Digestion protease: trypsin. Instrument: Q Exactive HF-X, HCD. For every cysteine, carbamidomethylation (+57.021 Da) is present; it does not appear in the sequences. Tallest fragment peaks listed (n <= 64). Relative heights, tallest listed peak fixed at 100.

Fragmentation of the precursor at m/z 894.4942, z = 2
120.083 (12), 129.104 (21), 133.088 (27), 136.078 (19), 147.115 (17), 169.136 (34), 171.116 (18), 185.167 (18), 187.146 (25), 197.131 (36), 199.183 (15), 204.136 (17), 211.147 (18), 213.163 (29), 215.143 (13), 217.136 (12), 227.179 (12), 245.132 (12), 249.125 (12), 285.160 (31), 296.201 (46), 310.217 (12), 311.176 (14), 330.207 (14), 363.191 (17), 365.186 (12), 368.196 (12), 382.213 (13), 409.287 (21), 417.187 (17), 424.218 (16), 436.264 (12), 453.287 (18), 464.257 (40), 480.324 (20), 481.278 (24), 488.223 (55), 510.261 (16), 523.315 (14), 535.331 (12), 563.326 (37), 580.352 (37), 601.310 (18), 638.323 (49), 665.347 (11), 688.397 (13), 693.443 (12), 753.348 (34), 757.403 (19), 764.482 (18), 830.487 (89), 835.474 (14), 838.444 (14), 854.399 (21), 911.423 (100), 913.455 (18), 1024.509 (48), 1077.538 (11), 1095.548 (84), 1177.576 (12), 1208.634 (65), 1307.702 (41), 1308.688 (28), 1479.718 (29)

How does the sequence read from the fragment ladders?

Precursor m/z = 894.4942, charge = 2+, neutral mass = 1786.974 Da.

y ladder from the C-terminus, baseline water + proton = 19.018:
y1 147.115: +128.097 = K
y3 363.191: +216.076 = possibly D + T, or E + S
y4 510.261: +147.070 = F
y? 638.323: +128.062 = possibly Q, or A + G
y? 753.348: +115.025 = a mass that would fit D
y? 854.399: +101.051 = T
y? 911.423: +57.024 = G
y? 1024.509: +113.086 = L/I
y? 1095.548: +71.039 = A
y? 1208.634: +113.086 = L/I
y? 1307.702: +99.068 = V
Intact peptide (MH+) less the final y ion: 480.28 = a gap (residues unknown)

From a start of one proton (1.007), the b ions read from the N-terminal end:
b2 171.116: +170.109 = possibly A + V, or G + L/I
b3 285.160: +114.044 = N
b4 382.213: +97.053 = P
b5 481.278: +99.065 = V
b6 580.352: +99.074 = V
b7 693.443: +113.091 = L/I
b8 764.482: +71.039 = A

These singly charged ions give only part of the sequence: {170.109}NPVVLALGT{115.025}{128.062}F{216.076}K. Mass does not tell L from I, so L stands for either.

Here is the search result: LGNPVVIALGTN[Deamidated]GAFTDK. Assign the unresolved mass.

170.109 = LG (calculated 170.106)
115.025 = N[Deamidated] (calculated 115.027)
128.062 = GA (calculated 128.059)
216.076 = TD (calculated 216.075)
The whole peptide comes to 1786.947 Da, against 1786.974 measured.

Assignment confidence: almost certain, 99%
Peak annotations: 120.083 = immonium F, 129.104 = y1-H2O, 147.115 = y1, 169.136 = internal PV-CO, 171.116 = b2, 185.167 = internal VI-CO, 197.131 = internal PV, 213.163 = internal VI, 249.125 = internal FT, 285.160 = b3, 296.201 = internal PVV, 311.176 = internal NPV, 363.191 = y3, 365.186 = b4-NH3, 368.196 = internal GNPV, 382.213 = b4, 409.287 = internal PVVI, 453.287 = a5, 464.257 = b5-NH3, 480.324 = internal PVVIA, 481.278 = b5, 510.261 = y4, 563.326 = b6-NH3, 580.352 = b6, 638.323 = y6, 693.443 = b7, 753.348 = y7, 764.482 = b8, 854.399 = y8, 911.423 = y9, 1024.509 = y10, 1077.538 = y11-H2O, 1095.548 = y11, 1208.634 = y12, 1307.702 = y13